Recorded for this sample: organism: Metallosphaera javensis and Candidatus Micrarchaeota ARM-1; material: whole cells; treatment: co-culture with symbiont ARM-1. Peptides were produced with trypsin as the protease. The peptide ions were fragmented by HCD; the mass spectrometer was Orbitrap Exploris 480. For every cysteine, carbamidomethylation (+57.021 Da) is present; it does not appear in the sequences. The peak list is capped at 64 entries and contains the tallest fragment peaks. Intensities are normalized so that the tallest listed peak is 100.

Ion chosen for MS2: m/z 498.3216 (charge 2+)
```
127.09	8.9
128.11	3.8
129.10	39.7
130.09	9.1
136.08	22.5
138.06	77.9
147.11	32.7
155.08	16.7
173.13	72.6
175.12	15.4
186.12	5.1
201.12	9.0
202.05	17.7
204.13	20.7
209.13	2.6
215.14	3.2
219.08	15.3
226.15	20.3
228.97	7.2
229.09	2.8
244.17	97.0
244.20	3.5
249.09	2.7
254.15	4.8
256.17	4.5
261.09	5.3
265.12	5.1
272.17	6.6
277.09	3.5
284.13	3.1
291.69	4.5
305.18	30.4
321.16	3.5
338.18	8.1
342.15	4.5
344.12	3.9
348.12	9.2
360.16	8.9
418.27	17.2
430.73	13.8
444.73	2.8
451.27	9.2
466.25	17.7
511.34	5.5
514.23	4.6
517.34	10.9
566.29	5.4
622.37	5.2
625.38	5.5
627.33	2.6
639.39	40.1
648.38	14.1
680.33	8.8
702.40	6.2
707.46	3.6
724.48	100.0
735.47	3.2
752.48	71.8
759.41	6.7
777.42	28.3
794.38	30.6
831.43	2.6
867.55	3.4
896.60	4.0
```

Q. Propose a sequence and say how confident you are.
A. RLLQAGIPK (probable, 95%)

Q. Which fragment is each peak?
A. 129.10 [y1-H2O], 130.09 [y1-NH3], 147.11 [y1], 226.15 [y2-H2O], 244.17 [y2], 256.17 [b4^2], 291.69 [b5^2], 511.34 [b4], 622.37 [b6-NH3], 639.39 [b6], 724.48 [a7], 752.48 [b7]

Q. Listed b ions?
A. b4, b5, b6 and b7.